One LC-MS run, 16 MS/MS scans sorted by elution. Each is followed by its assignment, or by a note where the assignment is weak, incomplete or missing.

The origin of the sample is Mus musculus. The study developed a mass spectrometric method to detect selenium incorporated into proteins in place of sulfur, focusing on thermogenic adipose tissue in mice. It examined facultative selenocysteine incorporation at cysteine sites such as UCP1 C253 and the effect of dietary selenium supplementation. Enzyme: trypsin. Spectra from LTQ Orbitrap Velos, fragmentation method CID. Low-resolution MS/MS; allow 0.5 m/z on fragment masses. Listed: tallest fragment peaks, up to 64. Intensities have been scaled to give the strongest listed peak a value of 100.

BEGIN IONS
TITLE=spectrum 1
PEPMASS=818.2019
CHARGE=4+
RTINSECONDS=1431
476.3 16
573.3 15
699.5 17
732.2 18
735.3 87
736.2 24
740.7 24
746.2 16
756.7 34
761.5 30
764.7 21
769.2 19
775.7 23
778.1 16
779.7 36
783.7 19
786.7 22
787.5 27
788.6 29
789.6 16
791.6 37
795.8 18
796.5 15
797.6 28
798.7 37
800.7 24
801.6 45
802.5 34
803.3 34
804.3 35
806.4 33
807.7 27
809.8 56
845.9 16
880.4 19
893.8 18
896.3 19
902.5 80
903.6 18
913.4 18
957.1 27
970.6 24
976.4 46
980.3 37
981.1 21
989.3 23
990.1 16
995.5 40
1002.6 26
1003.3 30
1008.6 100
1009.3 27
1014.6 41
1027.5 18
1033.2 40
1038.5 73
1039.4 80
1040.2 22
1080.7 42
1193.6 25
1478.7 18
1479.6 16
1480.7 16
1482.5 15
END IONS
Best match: [TMT6plex]-DEVDGGPAGPPGGAAK[TMT6plex]TRRPDNTAFK[TMT6plex] at M+1
ID confidence: 0.60
Measured neutral mass: 3268.778 Da (M+1 peak)
Peak annotations: b(3) (573.3); b(8) (970.6); b(9) (1027.5); a(11) (1193.6)

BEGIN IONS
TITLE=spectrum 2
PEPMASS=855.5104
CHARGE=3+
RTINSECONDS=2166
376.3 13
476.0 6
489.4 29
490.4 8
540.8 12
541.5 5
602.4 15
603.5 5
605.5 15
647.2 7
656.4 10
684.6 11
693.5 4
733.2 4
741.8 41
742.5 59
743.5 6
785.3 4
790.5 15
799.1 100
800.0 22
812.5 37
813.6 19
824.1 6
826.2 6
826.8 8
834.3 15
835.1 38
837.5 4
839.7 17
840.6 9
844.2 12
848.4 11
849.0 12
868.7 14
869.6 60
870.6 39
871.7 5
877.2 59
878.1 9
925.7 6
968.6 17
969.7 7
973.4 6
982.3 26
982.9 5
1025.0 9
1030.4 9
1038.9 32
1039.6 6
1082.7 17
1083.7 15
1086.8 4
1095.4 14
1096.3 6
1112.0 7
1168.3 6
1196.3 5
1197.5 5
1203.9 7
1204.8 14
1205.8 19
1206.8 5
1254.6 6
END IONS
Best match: [TMT6plex]-IK[TMT6plex]HNEETGDNVGPLIIK[TMT6plex]
ID confidence: 0.99
Molecular formula: C106[13C]12H197N26[15N]3O33; Precursor error: +5.9 ppm; Cleavages seen: 13 of 16; Measured neutral mass: 2563.509 Da; Termini: one end was not made by the enzyme; Residues whose order the peaks leave open: I1-H3, N4-E5
Peak annotations: y(1) (376.3); y(2) (489.4); y(2) 13C (490.4); b(5)++ (540.8); y(3) (602.4); y(3) 13C (603.5); b(6)++ (605.5); b(7)++ (656.4); b(8)++ (684.6); b(9)++ or y(16)+++ (741.8); b(10)++ (799.1); y(5) (812.5); y(5) 13C (813.6); b(3) (837.5); b(11)++ (848.4); y(6) (869.6); y(6) 13C (870.6); b(12)++ (877.2); b(13)++ (925.7); y(7) (968.6); y(7) 13C (969.7); b(14)++ (982.3); b(15)++ (1038.9); y(8) (1082.7); b(16)++ (1095.4); y(10) (1254.6)

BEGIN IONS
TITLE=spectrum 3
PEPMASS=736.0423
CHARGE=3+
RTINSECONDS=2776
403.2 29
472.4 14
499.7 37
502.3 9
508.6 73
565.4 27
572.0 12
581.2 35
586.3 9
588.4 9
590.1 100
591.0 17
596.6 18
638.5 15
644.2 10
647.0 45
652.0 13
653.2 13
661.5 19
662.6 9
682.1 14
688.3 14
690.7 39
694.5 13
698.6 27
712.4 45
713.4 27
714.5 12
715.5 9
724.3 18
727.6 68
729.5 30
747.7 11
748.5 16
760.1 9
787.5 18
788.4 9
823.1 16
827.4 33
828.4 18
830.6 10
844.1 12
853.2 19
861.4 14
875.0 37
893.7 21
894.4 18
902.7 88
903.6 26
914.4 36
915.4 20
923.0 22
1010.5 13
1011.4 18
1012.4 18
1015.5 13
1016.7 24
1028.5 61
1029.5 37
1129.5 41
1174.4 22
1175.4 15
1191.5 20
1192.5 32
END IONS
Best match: NK[TMT6plex]SEVDLYNSDPLVC[Nethylmaleimide]R
ID confidence: 0.99
Molecular formula: C92[13C]4H153N24[15N]O32S; Precursor error: +5.1 ppm; Cleavages seen: 12 of 15; Measured neutral mass: 2205.105 Da; Residues whose order the peaks leave open: N1-K2, S3-E4, P12-L13
Peak annotations: y(2) (403.2); b(2) (472.4); y(3) (502.3); b(7)++ (508.6); b(8)++ (590.1); y(9)++ (596.6); b(9)++ (647.0); y(10)++ (653.2); b(4) (688.3); b(10)++ (690.7); y(5) (712.4); y(5) 13C (713.4); y(12)++ (760.1); b(5) (787.5); b(5) 13C (788.4); y(6) (827.4); y(6) 13C (828.4); b(13)-H2O++ (844.1); b(13)++ (853.2); b(14)++ (902.7); y(7) (914.4); y(7) 13C (915.4); y(8)-NH3 (1011.4); b(7) (1015.5); b(15)++ (1016.7); y(8) (1028.5); y(8) 13C (1029.5); y(9) (1191.5)

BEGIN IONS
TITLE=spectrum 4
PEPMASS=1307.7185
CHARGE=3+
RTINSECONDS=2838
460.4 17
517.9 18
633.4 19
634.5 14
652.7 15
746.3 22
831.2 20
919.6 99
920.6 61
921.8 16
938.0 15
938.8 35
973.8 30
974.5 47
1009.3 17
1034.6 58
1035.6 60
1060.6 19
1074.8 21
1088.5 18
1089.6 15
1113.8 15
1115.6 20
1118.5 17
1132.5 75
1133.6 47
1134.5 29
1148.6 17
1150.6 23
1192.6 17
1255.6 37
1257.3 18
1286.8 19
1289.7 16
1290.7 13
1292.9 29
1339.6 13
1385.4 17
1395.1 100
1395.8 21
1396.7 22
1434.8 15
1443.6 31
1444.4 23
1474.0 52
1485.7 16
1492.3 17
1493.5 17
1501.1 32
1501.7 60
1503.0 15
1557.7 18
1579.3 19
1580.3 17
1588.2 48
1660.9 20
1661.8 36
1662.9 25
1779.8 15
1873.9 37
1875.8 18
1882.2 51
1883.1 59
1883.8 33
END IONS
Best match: [TMT6plex]-NTSTINNGTPQQAQSMAATIK[TMT6plex]PGDDWK[TMT6plex]K[TMT6plex] at M+2
ID confidence: 0.70
Other candidates: [TMT6plex]-NTSTINNGTPQQAQ[Deamidated]SMAATIK[TMT6plex]PGDDWK[TMT6plex]K[TMT6plex] at M+1 (prob. 0.10); [TMT6plex]-NTSTINNGTPQQ[Deamidated]AQSMAATIK[TMT6plex]PGDDWK[TMT6plex]K[TMT6plex] at M+1 (prob. 0.10); [TMT6plex]-NTSTINNGTPQ[Deamidated]QAQSMAATIK[TMT6plex]PGDDWK[TMT6plex]K[TMT6plex] at M+1 (prob. 0.05)
The 1 Da shift has two readings: isotope or deamidation.
Measured neutral mass: 3920.134 Da (M+2 peak)
Peak annotations (top candidate): y(3)++ (460.4); y(4)++ (517.9); b(4) (633.4); y(7)++ (652.7); b(5) (746.3); y(8)++ (831.2); y(3) (919.6); y(3) 13C (920.6); y(10)++ (938.0); y(11)++ (973.8); b(7) (974.5); y(12)++ (1009.3); y(4) (1034.6); y(13)++ (1074.8); b(9)-NH3 (1115.6); y(14)++ (1118.5); b(9) (1132.5); b(9) 13C (1133.6); y(27)+++ (1192.6); b(11)-H2O (1339.6); y(19)-H2O++ or b(23)++ (1385.4); b(24)++ (1443.6); b(12) (1485.7); b(25)++ (1501.1); y(8) (1660.9)

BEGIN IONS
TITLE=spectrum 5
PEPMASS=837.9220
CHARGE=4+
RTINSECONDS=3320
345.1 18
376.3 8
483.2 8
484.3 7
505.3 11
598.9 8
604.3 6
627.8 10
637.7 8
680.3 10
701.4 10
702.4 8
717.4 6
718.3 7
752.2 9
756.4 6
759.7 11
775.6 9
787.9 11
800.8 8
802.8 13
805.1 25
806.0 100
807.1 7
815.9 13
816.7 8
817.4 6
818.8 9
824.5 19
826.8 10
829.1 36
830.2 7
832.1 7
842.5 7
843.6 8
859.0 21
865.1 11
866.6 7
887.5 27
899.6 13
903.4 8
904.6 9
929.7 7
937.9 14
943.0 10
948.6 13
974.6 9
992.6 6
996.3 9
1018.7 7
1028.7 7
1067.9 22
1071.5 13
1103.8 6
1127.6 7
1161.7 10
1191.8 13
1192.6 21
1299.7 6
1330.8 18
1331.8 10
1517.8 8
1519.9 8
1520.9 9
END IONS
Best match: [TMT6plex]-SLLESPGLTSGSDTPQQDNDQLNSEEK[TMT6plex] at M+1
ID confidence: 0.90
Molecular formula: C133[13C]8H229N35[15N]2O56; Cleavages seen: 9 of 26; Measured neutral mass: 3347.659 Da (M+1 peak); Residues whose order the peaks leave open: S1-S5, P6-L8, T9-S10, G11-D13, P15-N19, D20-Q21, L22-E25
Peak annotations: y(1) (376.3); y(2) (505.3); b(5) (759.7); b(14)++ (787.9); y(13)++ (887.5); y(14)++ (937.9); y(6) (948.6); y(17)++ (1067.9); y(19)++ (1161.7); y(8) (1191.8)

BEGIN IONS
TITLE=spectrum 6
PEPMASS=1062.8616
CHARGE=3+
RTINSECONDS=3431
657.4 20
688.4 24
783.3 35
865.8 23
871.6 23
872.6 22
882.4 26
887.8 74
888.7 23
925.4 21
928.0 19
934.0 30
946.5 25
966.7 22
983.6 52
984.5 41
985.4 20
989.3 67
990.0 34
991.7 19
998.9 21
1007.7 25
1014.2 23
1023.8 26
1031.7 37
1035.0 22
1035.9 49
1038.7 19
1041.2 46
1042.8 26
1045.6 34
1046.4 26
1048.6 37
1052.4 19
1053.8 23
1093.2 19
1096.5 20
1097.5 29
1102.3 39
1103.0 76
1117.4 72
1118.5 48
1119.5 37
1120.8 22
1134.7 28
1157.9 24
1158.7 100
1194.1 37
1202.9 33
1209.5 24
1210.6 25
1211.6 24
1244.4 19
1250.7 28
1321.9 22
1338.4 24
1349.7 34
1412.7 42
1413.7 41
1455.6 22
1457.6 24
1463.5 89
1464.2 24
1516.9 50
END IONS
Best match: [TMT6plex]-LTEDEEGNPQLQQHQLITVTMSSDSR at M+1
ID confidence: 0.55
Other candidates: [TMT6plex]-LTEDEEGN[Deamidated]PQLQQHQLITVTMSSDSR (prob. 0.20)
Measured neutral mass: 3185.563 Da (M+1 peak)
Peak annotations (top candidate): b(4) (688.4); y(7) (783.3); y(15)++ or y(23)-H2O+++ (865.8); y(8) (882.4); b(14)++ (925.4); b(6) (946.5); y(9) (983.6); y(9) 13C (984.5); b(15)++ (989.3); y(18)++ (1035.0); b(16)++ (1045.6); b(17)-H2O++ (1093.2); y(10) (1096.5); b(17)++ (1102.3); b(8) (1117.4); b(8) 13C (1118.5); y(11) (1209.5); b(11) (1455.6)

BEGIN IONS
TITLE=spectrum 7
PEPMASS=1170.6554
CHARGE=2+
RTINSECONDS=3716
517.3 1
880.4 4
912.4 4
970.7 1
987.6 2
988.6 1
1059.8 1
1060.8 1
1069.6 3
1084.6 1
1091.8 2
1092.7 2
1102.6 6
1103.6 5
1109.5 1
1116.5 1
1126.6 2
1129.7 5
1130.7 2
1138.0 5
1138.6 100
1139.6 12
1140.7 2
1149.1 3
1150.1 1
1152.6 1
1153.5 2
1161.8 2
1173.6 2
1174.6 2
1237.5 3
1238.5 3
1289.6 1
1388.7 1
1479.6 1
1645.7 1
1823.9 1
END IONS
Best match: [TMT6plex]-ATDLK[TMT6plex]DWVQETM[Oxidation]AK[TMT6plex] at M+1
ID confidence: 0.60
Measured neutral mass: 2339.296 Da (M+1 peak)
Peak annotations: y(11)++ (912.4); b(6) (1102.6); y(8) (1237.5)

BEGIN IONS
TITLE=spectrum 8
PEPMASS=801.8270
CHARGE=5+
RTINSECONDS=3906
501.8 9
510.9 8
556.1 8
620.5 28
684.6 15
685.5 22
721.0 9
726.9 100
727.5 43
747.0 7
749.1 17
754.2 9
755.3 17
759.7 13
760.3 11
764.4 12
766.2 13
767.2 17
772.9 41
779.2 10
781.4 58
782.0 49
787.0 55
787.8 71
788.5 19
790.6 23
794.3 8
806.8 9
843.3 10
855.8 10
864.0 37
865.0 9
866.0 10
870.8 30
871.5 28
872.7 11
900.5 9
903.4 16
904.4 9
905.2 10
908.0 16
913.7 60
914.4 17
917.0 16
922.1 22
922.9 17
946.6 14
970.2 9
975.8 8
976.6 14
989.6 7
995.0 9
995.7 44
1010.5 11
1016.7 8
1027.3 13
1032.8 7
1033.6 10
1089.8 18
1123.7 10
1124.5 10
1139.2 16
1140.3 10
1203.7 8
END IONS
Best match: [TMT6plex]-SGEEDSSVFSK[TMT6plex]EPLNIVETQEEETM[Oxidation]K[TMT6plex]K[TMT6plex] at M+2
ID confidence: 0.90
Other candidates: [TMT6plex]-SGEEDSSVFSK[TMT6plex]EPLN[Deamidated]IVETQEEETM[Oxidation]K[TMT6plex]K[TMT6plex] at M+1 (prob. 0.05)
The 1 Da shift has two readings: isotope or deamidation.
Molecular formula: C161[13C]16H288N36[15N]4O61S; Cleavages seen: 6 of 26; Measured neutral mass: 4004.099 Da (M+2 peak); Residues whose order the peaks leave open: S1-V8, F9-L14, T19-K27
Peak annotations (top candidate): b(8)++ (510.9); y(10)++ (864.0); b(7)-H2O (903.4); b(7)-H2O 13C (904.4); y(11)++ (913.7); y(12)++ (970.2); y(19)+++ (995.7); y(13)++ (1027.3); b(15)++ (1032.8); b(16)++ (1089.8); b(17)++ (1139.2); b(18)++ (1203.7)

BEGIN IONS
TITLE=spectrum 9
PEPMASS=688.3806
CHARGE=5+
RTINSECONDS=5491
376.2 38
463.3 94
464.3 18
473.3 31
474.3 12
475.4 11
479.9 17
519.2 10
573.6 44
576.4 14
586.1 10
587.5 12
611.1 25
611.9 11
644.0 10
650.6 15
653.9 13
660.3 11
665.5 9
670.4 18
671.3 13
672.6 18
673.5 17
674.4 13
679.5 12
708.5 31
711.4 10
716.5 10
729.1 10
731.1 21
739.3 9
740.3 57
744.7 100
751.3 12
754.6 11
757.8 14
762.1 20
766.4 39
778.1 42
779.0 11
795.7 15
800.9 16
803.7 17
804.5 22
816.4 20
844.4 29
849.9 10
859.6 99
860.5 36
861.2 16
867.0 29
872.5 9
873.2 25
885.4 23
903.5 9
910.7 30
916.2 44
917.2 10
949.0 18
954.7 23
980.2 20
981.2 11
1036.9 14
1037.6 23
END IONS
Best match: [TMT6plex]-EQNK[TMT6plex]PDSSPLYIQNPFETSLNISK[TMT6plex] at M+1
ID confidence: 0.85
Other candidates: [TMT6plex]-EQNK[TMT6plex]PDSSPLYIQN[Deamidated]PFETSLNISK[TMT6plex] (prob. 0.10)
The 1 Da shift has two readings: isotope or deamidation.
Molecular formula: C145[13C]12H249N34[15N]3O48; Cleavages seen: 9 of 23; Measured neutral mass: 3436.867 Da (M+1 peak); Residues whose order the peaks leave open: E1-K4, P5-D6, S7-L10, N14-N21
Peak annotations (top candidate): y(1) (376.2); y(2) (463.3); y(2) 13C (464.3); b(4)++ (479.9); y(3) (576.4); b(6)++ (586.1); b(10)++ (778.1); b(11)++ (859.6); y(6)-H2O (872.5); b(12)++ (916.2); b(13)++ (980.2)

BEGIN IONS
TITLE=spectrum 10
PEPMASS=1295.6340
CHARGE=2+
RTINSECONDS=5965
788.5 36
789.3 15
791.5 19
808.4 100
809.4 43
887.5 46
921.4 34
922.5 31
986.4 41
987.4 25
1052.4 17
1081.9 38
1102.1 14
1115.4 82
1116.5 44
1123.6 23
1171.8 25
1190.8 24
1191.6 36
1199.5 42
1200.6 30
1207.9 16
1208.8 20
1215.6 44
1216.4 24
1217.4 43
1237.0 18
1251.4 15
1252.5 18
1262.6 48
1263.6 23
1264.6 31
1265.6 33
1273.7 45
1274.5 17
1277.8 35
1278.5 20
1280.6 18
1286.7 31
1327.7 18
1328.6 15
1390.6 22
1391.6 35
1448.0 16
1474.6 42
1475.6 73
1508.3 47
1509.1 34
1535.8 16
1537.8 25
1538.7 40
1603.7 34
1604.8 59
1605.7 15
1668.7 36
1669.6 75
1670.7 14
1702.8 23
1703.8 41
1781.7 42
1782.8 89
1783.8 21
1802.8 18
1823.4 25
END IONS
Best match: [TMT6plex]-DNTC[Nethylmaleimide]VVEFQFMLPTSHPNR at M+1
ID confidence: 0.98
Molecular formula: C111[13C]4H174N29[15N]O34S2; Cleavages seen: 8 of 18; Measured neutral mass: 2589.253 Da (M+1 peak); Residues whose order the peaks leave open: D1-V5, P13-R19
Peak annotations: y(7) (808.4); y(7) 13C (809.4); b(5) (887.5); y(8) (921.4); b(6) (986.4); b(6) 13C (987.4); y(9) (1052.4); b(7) (1115.4); b(7) 13C (1116.5); y(10) (1199.5); y(10) 13C (1200.6); b(8) (1262.6); b(8) 13C (1263.6); y(11) (1327.7); y(11) 13C (1328.6); b(9) (1390.6); y(12) (1474.6); b(10) (1537.8); y(13) (1603.7); b(11) (1668.7); y(14) (1702.8); b(12) (1781.7)

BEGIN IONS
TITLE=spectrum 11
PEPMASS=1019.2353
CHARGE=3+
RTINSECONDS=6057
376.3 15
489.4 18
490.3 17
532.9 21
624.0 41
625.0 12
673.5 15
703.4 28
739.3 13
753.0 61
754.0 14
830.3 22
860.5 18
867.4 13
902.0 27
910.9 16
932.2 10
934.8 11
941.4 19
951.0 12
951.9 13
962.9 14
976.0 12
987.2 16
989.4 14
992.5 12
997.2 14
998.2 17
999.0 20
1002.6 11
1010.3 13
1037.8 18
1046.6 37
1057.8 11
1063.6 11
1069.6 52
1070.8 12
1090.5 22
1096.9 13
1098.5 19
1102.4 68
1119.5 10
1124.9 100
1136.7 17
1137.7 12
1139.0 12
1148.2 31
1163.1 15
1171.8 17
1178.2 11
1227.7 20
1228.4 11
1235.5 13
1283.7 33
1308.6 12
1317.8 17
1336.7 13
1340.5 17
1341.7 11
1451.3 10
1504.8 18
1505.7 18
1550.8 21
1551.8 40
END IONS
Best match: [TMT6plex]-K[TMT6plex]HPNEIC[Nethylmaleimide]VPMSVEFEELLK[TMT6plex] at M+1
ID confidence: 0.95
Molecular formula: C130[13C]12H227N28[15N]3O38S2; Cleavages seen: 10 of 18; Measured neutral mass: 3054.684 Da (M+1 peak); Residues whose order the peaks leave open: K1-E5, I6-C7, P9-M10, E13-F14, E16-L17
Peak annotations: y(1) (376.3); y(2) (489.4); b(5)++ (532.9); b(7)++ (703.4); b(8)++ (753.0); y(5) (860.5); b(10)++ (867.4); b(11)++ (910.9); b(12)-H2O++ (951.0); b(5)-H2O (1046.6); b(14)++ (1098.5); y(7) (1136.7); y(7) 13C (1137.7); b(15)++ (1163.1); y(8) (1235.5); b(17)++ (1283.7); b(18)++ (1340.5); b(8) (1504.8); b(8) 13C (1505.7); y(11) (1550.8)

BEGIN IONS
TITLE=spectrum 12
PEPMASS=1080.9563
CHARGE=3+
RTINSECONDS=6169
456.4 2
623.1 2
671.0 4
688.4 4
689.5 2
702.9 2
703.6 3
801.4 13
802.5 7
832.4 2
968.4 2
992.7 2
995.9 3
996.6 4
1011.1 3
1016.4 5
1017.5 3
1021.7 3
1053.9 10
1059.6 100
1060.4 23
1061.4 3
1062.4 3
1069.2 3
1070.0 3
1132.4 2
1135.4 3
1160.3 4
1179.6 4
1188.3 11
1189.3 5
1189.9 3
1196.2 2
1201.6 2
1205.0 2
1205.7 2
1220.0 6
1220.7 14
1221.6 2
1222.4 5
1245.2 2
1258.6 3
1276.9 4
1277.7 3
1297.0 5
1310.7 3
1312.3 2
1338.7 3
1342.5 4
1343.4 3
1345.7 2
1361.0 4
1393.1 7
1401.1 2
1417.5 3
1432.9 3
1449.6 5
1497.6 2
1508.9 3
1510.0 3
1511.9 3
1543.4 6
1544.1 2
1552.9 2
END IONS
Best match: [TMT6plex]-IITMLPSSM[Oxidation]NAVEVYSGANGILK[TMT6plex]K[TMT6plex] at M+1
ID confidence: 0.75
Other candidates: [TMT6plex]-IITMLP[Oxidation]SSMNAVEVYSGANGILK[TMT6plex]K[TMT6plex] at M+1 (prob. 0.15)
These differ only in where the modification sits.
Measured neutral mass: 3239.847 Da (M+1 peak)
Peak annotations (top candidate): b(2) (456.4); b(4) (688.4); b(4) 13C (689.5); b(5) (801.4); b(5) 13C (802.5); b(21)-H2O++ (1188.3); y(20)++ (1276.9); y(9) (1345.7); b(23)++ (1432.9); y(10) (1508.9); y(10) 13C (1510.0)

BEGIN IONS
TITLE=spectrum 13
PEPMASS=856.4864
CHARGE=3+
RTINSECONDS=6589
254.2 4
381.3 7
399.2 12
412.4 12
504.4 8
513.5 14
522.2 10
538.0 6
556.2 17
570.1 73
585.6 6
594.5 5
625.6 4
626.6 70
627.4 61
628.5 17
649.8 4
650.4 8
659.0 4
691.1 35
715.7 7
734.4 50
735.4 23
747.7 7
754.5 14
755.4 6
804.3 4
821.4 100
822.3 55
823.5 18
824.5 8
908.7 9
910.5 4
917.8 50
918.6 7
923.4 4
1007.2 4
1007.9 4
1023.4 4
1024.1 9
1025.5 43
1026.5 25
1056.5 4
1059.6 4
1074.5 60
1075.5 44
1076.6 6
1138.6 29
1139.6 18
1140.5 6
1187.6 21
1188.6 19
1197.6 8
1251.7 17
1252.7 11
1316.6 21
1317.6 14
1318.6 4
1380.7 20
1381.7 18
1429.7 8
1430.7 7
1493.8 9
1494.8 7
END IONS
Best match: no peptide assigned
Measured neutral mass: 2566.437 Da

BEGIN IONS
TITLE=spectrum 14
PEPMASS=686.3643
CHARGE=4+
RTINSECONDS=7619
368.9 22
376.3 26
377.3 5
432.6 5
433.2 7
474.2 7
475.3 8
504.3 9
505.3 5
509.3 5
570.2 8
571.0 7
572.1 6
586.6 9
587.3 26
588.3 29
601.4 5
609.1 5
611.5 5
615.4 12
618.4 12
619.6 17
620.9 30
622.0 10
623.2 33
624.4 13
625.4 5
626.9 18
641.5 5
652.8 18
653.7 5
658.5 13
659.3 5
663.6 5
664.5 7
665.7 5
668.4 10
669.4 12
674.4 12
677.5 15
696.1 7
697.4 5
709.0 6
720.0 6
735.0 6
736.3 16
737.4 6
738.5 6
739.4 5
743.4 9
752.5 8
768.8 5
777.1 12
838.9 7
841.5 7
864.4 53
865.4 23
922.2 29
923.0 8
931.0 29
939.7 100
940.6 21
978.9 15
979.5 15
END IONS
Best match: [TMT6plex]-DMFLQPDLNSLVDFSTANQK[TMT6plex] at M+1
ID confidence: 0.95
Molecular formula: C116[13C]8H195N27[15N]2O38S; Cleavages seen: 10 of 19; Measured neutral mass: 2741.428 Da (M+1 peak); Residues whose order the peaks leave open: D1-F3, P6-L8, S10-L11, D13-A17
Peak annotations: y(1) (376.3); y(1) 13C (377.3); y(2) (504.3); y(8)++ (570.2); y(3)-NH3 (601.4); y(3) (618.4); b(3) (623.2); b(3) 13C (624.4); y(11)++ (720.0); b(4) (736.3); b(4) 13C (737.4); b(11)-H2O++ (743.4); b(11)++ (752.5); y(12)++ (777.1); b(5) (864.4); b(5) 13C (865.4); y(15)++ (939.7)

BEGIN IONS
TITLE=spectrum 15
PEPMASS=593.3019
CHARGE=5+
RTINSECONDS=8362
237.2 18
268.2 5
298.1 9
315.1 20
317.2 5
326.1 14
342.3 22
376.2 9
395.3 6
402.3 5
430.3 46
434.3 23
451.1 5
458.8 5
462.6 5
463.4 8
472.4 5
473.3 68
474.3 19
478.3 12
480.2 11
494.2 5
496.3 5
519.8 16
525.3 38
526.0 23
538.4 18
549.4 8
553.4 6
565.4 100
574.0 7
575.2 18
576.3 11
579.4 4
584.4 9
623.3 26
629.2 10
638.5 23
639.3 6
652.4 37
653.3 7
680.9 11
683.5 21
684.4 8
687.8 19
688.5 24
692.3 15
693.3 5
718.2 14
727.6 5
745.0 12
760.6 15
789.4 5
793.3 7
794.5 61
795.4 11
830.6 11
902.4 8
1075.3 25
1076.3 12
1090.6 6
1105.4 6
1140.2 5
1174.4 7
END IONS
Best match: [TMT6plex]-EC[Nethylmaleimide]MC[Nethylmaleimide]EVEGQVPC[Nethylmaleimide]PGLVPLPK[TMT6plex] at M+1
ID confidence: 0.90
Molecular formula: C125[13C]8H211N27[15N]2O38S4; Cleavages seen: 12 of 19; Measured neutral mass: 2961.473 Da (M+1 peak); Residues whose order the peaks leave open: E1-M3, C4-E5, P11-C12, P13-L15, P17-L18
Peak annotations: y(2)++ (237.2); y(4)++ (342.3); y(1) (376.2); y(2) (473.3); y(2) 13C (474.3); y(8)++ (525.3); b(5)++ (538.4); b(7)++ (652.4); b(8)++ (680.9); y(4) (683.5); y(4) 13C (684.4); y(10)++ (687.8); b(3) (718.2); b(9)++ (745.0); b(10)++ (794.5); b(5) (1075.3); b(5) 13C (1076.3); b(15)++ (1090.6); b(16)++ (1140.2); b(6) (1174.4)

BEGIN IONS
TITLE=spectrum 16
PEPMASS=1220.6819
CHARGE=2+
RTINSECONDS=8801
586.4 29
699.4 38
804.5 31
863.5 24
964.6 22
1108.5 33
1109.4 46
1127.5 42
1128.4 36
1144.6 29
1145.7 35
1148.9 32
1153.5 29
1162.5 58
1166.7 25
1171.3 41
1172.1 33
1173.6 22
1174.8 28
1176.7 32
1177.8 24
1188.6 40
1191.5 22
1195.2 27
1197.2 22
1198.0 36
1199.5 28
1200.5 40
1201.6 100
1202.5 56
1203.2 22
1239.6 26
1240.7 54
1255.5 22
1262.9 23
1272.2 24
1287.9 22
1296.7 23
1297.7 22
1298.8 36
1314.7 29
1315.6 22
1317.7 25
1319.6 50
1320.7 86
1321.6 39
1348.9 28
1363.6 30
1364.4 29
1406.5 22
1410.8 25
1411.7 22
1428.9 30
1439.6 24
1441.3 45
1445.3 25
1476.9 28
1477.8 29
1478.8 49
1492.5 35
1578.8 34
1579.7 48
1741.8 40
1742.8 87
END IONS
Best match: [TMT6plex]-ENLIYTYIGPVLVSVN[Deamidated]PYR
ID confidence: 0.45
Measured neutral mass: 2439.349 Da
Peak annotations: b(3) (586.4); b(4) (699.4); b(7)-H2O (1108.5); b(7)-NH3 (1109.4); y(10) (1144.6); y(11) (1201.6); y(11) 13C (1202.5); b(8) (1239.6); b(9) (1296.7); b(9) 13C (1297.7); y(12) (1314.7); y(12) 13C (1315.6); y(13) (1477.8); y(14) (1578.8); y(15) (1741.8)